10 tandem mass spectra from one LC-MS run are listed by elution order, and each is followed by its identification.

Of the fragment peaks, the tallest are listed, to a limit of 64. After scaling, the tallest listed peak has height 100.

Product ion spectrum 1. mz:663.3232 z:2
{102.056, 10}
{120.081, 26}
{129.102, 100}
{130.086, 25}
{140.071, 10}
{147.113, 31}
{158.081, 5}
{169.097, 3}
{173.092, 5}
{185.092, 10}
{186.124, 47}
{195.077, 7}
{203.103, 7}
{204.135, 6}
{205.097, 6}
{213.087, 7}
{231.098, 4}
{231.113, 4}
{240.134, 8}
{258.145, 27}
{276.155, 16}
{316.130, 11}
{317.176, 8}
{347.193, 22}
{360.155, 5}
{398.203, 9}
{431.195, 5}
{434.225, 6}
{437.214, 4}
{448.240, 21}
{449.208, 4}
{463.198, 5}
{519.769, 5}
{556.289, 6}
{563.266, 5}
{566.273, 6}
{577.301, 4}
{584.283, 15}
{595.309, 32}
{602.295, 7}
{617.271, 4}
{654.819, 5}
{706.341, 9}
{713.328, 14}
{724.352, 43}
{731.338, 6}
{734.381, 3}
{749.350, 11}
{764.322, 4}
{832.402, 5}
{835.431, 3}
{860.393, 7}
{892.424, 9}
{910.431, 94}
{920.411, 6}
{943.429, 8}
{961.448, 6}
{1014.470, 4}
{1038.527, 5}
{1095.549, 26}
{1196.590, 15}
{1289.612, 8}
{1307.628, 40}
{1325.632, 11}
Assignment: ETGKWEFTAEK
P(correct): 99%
Modifications: none
Chemical formula: C60H88N14O20
Monoisotopic mass: 1324.6299 Da
Neutral mass: 1324.632 Da
Stretches of unproven order: none
Peak assignments:
102.056,a1+
120.081,imm(F)
129.102,y1-H2O+
130.086,y1-NH3+
147.113,y1+
173.092,internal-TA
186.124,internal-GK
203.103,a2+
213.087,b2-H2O+
231.098,b2+
258.145,y2-H2O+
276.155,y2+
316.130,internal-WE
347.193,y3+
398.203,b4-H2O+
431.195,b7-NH3++
448.240,y4+
519.769,y8++
577.301,y5-H2O+
584.283,b5-H2O+
595.309,y5+
602.295,b5+
706.341,y6-H2O+
713.328,b6-H2O+
724.352,y6+
731.338,b6+
860.393,b7-H2O+
892.424,y7-H2O+
910.431,y7+
961.448,b8-H2O+
1038.527,y8+
1095.549,y9+
1196.590,y10+
1325.632,prec+
Probable second peptide in the scan: FGSNGNWETEGK, 2+, precursor 663.29. Ions: y2+ 204.135, b2+ 205.097, y4+ 434.225, b5+ 463.198, y5+ 563.266, y6+ 749.350, y8+ 920.411

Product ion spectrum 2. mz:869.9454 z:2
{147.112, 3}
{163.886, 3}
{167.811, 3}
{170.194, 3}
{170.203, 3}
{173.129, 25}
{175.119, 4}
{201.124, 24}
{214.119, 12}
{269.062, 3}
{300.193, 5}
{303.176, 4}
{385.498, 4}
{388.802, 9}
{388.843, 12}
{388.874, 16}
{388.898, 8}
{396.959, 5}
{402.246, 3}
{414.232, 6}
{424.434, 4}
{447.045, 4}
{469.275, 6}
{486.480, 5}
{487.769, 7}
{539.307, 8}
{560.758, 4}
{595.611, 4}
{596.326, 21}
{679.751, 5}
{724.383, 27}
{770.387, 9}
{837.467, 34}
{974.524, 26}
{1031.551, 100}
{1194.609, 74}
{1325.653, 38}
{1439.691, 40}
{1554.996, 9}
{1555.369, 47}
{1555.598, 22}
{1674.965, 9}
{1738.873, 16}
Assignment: SIVNMYGHLQGHVQR
P(correct): 99%
Modifications: none
Chemical formula: C75H119N25O21S
Monoisotopic mass: 1737.8733 Da
Neutral mass: 1737.876 Da
Stretches of unproven order: S1-I2
Peak assignments:
173.129,a2+
175.119,y1+
201.124,b2+
214.119,internal-VN
300.193,b3+
303.176,y2+
402.246,y3+
414.232,b4+
487.769,y8++
539.307,y4+
596.326,y5+
724.383,y6+
837.467,y7+
974.524,y8+
1031.551,y9+
1194.609,y10+
1325.653,y11+
1439.691,y12+
1738.873,prec+

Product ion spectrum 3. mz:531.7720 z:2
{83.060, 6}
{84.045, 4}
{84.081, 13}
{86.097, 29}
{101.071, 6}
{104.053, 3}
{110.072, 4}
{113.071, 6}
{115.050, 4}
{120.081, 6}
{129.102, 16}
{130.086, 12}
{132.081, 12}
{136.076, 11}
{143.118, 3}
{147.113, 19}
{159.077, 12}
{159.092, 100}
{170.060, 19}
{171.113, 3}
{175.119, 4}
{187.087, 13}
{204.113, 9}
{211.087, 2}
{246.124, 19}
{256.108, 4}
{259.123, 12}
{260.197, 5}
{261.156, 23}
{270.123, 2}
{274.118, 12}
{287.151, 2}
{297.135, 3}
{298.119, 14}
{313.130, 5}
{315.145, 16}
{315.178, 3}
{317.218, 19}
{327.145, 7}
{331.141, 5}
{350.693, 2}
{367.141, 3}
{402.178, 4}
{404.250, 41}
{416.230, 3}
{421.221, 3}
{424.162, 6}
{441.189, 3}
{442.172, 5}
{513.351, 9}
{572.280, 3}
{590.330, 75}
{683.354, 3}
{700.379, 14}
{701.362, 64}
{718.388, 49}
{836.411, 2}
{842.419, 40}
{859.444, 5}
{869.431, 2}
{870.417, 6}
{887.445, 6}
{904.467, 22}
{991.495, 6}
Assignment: ASWQWSGLK
P(correct): 99%
Modifications: none
Chemical formula: C50H71N13O13
Monoisotopic mass: 1061.5294 Da
Neutral mass: 1061.529 Da
Stretches of unproven order: none
Peak assignments:
84.045,imm(Q-NH3)
84.081,imm(K-NH3)
86.097,imm(L/I)
101.071,imm(Q)
129.102,y1-H2O+
130.086,y1-NH3+
143.118,internal-GL-CO
147.113,y1+
159.077,b2+
159.092,imm(W)
171.113,internal-GL
246.124,internal-SW-CO
256.108,internal-SW-H2O
260.197,y2+
274.118,internal-SW
287.151,internal-WQ-CO
313.130,internal-WSG-H2O
315.145,internal-WQ
317.218,y3+
327.145,b3-H2O+
331.141,internal-WSG
350.693,y6-H2O++
402.178,internal-SWQ
404.250,y4+
590.330,y5+
700.379,y6-H2O+
701.362,y6-NH3+
718.388,y6+
887.445,y7-NH3+
904.467,y7+
991.495,y8+

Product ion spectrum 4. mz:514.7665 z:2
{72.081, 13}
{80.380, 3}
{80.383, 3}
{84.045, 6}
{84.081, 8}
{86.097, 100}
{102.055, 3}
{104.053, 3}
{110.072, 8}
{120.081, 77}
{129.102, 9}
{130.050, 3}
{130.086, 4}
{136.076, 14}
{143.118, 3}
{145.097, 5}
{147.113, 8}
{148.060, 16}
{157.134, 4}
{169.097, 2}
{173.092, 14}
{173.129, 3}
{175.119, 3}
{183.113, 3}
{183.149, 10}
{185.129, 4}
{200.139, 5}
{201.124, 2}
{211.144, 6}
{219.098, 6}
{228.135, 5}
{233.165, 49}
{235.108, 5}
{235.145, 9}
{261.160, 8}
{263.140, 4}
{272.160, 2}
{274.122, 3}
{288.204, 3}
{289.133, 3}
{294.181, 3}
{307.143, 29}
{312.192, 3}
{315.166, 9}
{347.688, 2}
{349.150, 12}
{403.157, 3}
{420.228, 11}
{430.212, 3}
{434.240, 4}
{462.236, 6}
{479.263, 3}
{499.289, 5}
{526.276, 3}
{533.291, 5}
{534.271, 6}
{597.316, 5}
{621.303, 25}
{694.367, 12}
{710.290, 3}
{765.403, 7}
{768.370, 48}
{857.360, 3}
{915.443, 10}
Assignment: LFFSNLC(cam)K
P(correct): 99%
Modifications: carbamidomethylation on C7
Chemical formula: C48H73N11O12S
Monoisotopic mass: 1027.5161 Da
Neutral mass: 1027.518 Da
Stretches of unproven order: none
Peak assignments:
84.081,imm(K-NH3)
86.097,imm(L/I)
120.081,imm(F)
129.102,y1-H2O+
130.086,y1-NH3+
147.113,y1+
200.139,internal-NL-CO
228.135,internal-NL
233.165,a2+
235.108,internal-FS
261.160,b2+
274.122,internal-LC(cam)
289.133,y2-H2O+
307.143,y2+
315.166,internal-SNL
349.150,internal-FSN
420.228,y3+
462.236,internal-FSNL
534.271,y4+
621.303,y5+
768.370,y6+
915.443,y7+

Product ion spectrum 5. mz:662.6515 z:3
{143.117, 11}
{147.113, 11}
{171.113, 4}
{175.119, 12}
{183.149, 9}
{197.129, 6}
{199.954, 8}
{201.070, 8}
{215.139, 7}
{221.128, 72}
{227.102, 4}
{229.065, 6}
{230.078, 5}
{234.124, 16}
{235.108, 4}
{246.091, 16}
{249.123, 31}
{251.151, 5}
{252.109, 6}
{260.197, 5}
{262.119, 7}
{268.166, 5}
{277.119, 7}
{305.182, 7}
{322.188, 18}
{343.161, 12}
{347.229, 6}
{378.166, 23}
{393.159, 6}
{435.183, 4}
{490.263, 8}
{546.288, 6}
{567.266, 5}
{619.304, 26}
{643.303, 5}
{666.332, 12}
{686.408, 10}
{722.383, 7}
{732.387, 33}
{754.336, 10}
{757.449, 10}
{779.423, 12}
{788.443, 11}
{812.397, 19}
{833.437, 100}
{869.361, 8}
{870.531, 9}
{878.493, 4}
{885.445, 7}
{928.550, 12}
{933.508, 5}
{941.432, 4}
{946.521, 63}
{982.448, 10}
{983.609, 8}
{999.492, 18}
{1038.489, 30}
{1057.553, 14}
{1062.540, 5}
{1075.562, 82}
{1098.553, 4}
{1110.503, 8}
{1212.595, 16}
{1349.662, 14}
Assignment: MNMFLHNVNYNNFSIK
P(correct): 90%
Modifications: none
Chemical formula: C89H132N24O24S2
Monoisotopic mass: 1984.9288 Da
Neutral mass: 1984.933 Da
Stretches of unproven order: M1-N2, M3-L5, N11-F13
Peak assignments:
147.113,y1+
229.065,b2-NH3+
246.091,b2+
260.197,y2+
347.229,y3+
666.332,y11-H2O++
722.383,y6+
885.445,y7+
999.492,y8+
1098.553,y9+
1212.595,y10+
1349.662,y11+
Probable second peptide in the scan: TFEITIEEVSR, 2+, precursor 662.34. Ions: y1+ 175.119, b2+ 249.123, b3+ 378.166, y4+ 490.263, y5+ 619.304, y6+ 732.387, y7+ 833.437, y8+ 946.521, b9+ 1062.540, y9+ 1075.562

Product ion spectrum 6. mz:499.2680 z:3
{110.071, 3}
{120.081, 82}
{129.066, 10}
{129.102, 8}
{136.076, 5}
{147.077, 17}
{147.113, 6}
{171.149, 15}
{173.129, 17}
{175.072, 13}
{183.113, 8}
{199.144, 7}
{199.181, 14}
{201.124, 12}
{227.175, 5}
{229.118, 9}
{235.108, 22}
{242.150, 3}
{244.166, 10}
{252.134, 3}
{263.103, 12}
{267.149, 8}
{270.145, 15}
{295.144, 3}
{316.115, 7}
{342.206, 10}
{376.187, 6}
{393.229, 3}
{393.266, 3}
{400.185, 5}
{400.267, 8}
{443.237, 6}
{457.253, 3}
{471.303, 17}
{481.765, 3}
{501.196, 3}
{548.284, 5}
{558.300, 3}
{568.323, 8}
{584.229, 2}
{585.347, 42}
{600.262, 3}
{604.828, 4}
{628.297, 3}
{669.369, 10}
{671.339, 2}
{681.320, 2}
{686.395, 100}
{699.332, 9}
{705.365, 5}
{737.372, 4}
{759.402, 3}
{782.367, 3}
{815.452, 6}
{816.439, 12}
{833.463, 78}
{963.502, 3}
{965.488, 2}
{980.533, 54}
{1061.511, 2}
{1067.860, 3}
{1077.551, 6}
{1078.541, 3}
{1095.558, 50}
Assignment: SSLLDFFTNARPK
P(correct): 99%
Modifications: none
Chemical formula: C68H106N18O20
Monoisotopic mass: 1494.7831 Da
Neutral mass: 1494.782 Da
Stretches of unproven order: none
Peak assignments:
120.081,imm(F)
129.102,y1-H2O+
147.077,a2+
147.113,y1+
173.129,internal-SL-CO
175.072,b2+
183.113,internal-SL-H2O
199.181,internal-LL-CO
201.124,internal-SL
227.175,internal-LL
229.118,internal-LD
235.108,internal-DF-CO
244.166,y2+
263.103,internal-DF
267.149,internal-FF-CO
270.145,b3-H2O+
295.144,internal-FF
376.187,internal-LDF
400.267,y3+
443.237,internal-TNAR
471.303,y4+
481.765,y8-H2O++
548.284,y9++
568.323,y5-NH3+
585.347,y5+
604.828,y10++
669.369,y6-NH3+
686.395,y6+
815.452,y7-H2O+
816.439,y7-NH3+
833.463,y7+
963.502,y8-NH3+
980.533,y8+
1077.551,y9-H2O+
1095.558,y9+

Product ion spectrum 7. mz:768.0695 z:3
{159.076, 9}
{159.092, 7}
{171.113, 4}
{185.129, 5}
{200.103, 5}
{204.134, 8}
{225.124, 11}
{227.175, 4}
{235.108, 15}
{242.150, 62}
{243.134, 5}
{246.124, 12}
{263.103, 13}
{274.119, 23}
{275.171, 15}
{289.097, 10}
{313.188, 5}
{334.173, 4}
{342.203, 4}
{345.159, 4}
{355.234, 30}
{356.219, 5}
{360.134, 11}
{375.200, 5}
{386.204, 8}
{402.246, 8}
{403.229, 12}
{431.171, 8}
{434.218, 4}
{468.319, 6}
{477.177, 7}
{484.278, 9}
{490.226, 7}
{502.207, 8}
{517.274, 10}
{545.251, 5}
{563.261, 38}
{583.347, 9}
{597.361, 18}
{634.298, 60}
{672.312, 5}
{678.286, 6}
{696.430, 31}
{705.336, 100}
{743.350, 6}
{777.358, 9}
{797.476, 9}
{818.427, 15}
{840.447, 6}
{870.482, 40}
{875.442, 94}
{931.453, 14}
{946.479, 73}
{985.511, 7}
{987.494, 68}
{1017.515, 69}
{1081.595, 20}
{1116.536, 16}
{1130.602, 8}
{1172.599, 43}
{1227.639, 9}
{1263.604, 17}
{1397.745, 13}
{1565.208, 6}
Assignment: LQLLEVTTNC(cam)LAAGIAAC(cam)QAGK
P(correct): 99%
Modifications: carbamidomethylation on C10 and carbamidomethylation on C18
Chemical formula: C97H168N28O32S2
Monoisotopic mass: 2301.1821 Da
Neutral mass: 2301.187 Da
Stretches of unproven order: L1-Q2, T8-C10, G21-K22
Peak assignments:
171.113,internal-GI
185.129,internal-LA
200.103,internal-QA
204.134,y2+
225.124,b2-NH3+
227.175,internal-LL
242.150,b2+
243.134,internal-LE
275.171,y3+
289.097,internal-C(cam)Q
313.188,internal-LAAG
342.203,internal-LEV
345.159,internal-C(cam)LA
355.234,b3+
356.219,internal-LLE
360.134,internal-AC(cam)Q
386.204,y4-NH3+
403.229,y4+
431.171,internal-AAC(cam)Q
468.319,b4+
477.177,internal-TTNC(cam)
484.278,internal-QLLE
563.261,y5+
597.361,b5+
634.298,y6+
696.430,b6+
705.336,y7+
797.476,b7+
818.427,y8+
875.442,y9+
946.479,y10+
1017.515,y11+
1130.602,y12+
1172.599,b10+

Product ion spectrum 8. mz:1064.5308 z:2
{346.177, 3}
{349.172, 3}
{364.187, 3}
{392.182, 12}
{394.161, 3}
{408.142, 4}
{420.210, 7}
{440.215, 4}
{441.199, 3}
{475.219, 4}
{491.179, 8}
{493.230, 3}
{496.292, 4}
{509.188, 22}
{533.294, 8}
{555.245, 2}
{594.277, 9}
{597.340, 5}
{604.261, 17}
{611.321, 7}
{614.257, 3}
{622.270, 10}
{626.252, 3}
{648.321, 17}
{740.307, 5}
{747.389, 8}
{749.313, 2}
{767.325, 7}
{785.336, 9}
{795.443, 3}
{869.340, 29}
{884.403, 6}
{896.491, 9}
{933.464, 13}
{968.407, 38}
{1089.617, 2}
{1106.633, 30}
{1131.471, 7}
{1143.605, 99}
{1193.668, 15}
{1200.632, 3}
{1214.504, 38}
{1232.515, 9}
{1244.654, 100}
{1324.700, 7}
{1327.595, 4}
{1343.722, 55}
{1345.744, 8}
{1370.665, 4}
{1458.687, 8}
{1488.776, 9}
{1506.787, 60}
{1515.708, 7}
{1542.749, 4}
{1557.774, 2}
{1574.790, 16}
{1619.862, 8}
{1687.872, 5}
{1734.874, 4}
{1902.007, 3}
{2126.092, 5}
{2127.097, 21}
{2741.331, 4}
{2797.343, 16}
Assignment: TEYDLYVTPLWVDIASDK
P(correct): 99%
Modifications: none
Chemical formula: C99H146N20O32
Monoisotopic mass: 2127.0412 Da
Neutral mass: 2127.047 Da
Stretches of unproven order: T1-Y3, P9-L10, S16-K18
Peak assignments:
346.177,internal-YVT-H2O
349.172,y3+
364.187,internal-YVT
392.182,internal-YDL
394.161,b3+
408.142,internal-EYD
420.210,y4+
491.179,b4-H2O+
496.292,internal-PLWV
509.188,b4+
533.294,y5+
555.245,internal-YDLY
594.277,a5+
604.261,b5-H2O+
611.321,internal-PLWVD
622.270,b5+
648.321,y6+
747.389,y7+
767.325,b6-H2O+
785.336,b6+
884.403,b7+
933.464,y8+
1143.605,y10+
1244.654,y11+
1343.722,y12+
1488.776,y13-H2O+
1506.787,y13+
1619.862,y14+

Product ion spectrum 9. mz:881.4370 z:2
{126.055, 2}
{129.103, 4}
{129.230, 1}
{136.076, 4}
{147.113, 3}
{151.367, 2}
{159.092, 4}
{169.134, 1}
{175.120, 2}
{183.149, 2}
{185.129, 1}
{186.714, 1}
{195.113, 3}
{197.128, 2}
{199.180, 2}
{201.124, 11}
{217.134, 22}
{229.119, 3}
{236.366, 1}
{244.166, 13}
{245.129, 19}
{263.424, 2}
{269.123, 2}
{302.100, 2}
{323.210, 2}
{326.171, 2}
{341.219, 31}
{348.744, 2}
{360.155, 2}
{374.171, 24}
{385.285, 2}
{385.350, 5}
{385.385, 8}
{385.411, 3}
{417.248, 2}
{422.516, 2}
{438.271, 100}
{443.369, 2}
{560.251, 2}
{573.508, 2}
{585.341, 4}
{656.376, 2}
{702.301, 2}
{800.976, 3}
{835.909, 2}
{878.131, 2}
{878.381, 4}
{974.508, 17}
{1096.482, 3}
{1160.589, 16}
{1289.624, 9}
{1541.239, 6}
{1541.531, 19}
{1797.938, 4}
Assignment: DLPFEWGNFAFPPPK
P(correct): 99%
Modifications: none
Chemical formula: C88H116N18O21
Monoisotopic mass: 1760.8562 Da
Neutral mass: 1760.859 Da
Stretches of unproven order: D1-L2, G7-F9
Peak assignments:
129.103,y1-H2O+
147.113,y1+
159.092,imm(W)
195.113,internal-PP
201.124,a2+
217.134,internal-PF-CO
229.119,b2+
244.166,y2+
245.129,internal-PF
323.210,y3-H2O+
326.171,b3+
341.219,y3+
374.171,internal-PFE
438.271,y4+
560.251,internal-PFEW
585.341,y5+
656.376,y6+
974.508,y9+
1160.589,y10+
1289.624,y11+

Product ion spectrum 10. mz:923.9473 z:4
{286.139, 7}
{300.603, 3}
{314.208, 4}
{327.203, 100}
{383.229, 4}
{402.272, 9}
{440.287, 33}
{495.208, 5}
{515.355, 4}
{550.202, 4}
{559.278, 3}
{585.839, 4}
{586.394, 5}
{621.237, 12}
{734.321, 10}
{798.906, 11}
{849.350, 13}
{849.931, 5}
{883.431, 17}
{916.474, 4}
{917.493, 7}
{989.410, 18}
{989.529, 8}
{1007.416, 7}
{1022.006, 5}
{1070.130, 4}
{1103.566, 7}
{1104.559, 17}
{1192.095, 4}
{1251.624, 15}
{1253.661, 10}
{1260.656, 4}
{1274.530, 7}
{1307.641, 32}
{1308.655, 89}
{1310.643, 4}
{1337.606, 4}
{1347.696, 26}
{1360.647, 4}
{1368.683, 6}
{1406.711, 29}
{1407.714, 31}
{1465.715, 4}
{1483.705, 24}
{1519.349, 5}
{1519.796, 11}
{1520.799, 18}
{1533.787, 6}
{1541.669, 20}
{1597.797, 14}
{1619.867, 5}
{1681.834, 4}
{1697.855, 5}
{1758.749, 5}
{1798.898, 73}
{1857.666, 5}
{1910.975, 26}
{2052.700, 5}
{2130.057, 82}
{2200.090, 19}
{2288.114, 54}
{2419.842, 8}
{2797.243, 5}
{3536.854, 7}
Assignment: C(cam)LEM(ox)ALDGTLDGLSASMITTLDDTLRPFSQNYK
P(correct): 90%
Modifications: carbamidomethylation on C1 and oxidation on M4
Chemical formula: C157H254N40O56S3
Monoisotopic mass: 3691.7420 Da
Neutral mass: 3691.760 Da
Stretches of unproven order: C1-M4, G8-T9, L10-L13, S14-A15, M17-I18, T24-R26, P27-K33
Peak assignments:
286.139,internal-LDG
550.202,b4+
621.237,b5+
734.321,b6+
798.906,y13++
849.350,b7+
883.431,y7+
989.410,b9-H2O+
1007.416,b9+
1022.006,y17++
1192.095,y21-H2O++
1253.661,y10+
1274.530,b12-H2O+
1368.683,y11+
1465.715,y12-H2O+
1483.705,y12+
1697.855,y14+
1798.898,y15+
2130.057,y18+
2288.114,y20+

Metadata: Sample details: organism: Treponema phagedenis; material: cell pellet. The digestion used trypsin. Analysis was carried out on Q Exactive.